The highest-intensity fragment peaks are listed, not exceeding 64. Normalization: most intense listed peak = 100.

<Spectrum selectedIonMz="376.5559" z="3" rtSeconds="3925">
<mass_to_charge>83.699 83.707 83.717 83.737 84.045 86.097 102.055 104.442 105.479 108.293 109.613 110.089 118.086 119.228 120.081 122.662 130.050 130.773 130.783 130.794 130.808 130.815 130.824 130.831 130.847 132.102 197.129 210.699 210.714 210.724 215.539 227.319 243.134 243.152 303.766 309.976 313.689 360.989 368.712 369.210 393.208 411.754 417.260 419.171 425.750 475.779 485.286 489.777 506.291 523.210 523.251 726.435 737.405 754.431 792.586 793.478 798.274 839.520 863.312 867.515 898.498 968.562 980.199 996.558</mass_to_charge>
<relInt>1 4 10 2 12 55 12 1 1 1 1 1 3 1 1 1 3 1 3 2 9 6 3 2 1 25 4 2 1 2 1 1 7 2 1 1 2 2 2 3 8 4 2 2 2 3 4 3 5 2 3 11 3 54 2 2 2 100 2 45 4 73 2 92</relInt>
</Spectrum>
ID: ERARLQLEL (fair)
Explained peaks: 84.045 (Imm-E-H2O), 86.097 (Imm-L/I), 102.055 (a1), 132.102 (y1), 243.134 (y2-H2O), 313.689 (b5^2), 368.712 (b6-H2O^2), 369.210 (b6-NH3^2), 425.750 (b7-NH3^2), 489.777 (b8-H2O^2), 726.435 (a6), 737.405 (b6-NH3), 754.431 (b6), 839.520 (a7), 867.515 (b7), 968.562 (a8), 996.558 (b8)

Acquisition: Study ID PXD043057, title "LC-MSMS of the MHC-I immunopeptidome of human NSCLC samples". Source organism: Homo sapiens. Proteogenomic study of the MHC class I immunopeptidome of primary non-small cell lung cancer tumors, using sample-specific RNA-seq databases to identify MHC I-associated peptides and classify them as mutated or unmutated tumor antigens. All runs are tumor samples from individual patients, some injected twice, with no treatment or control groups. Conditions of this sample: material: lung tumor tissue; clinical group: non-small cell lung carcinoma; extract: MHC class I immunoprecipitation (W6/32), eluted peptides. Prep note: protease digestion skipped. Mass spectrometer used: orbitrap.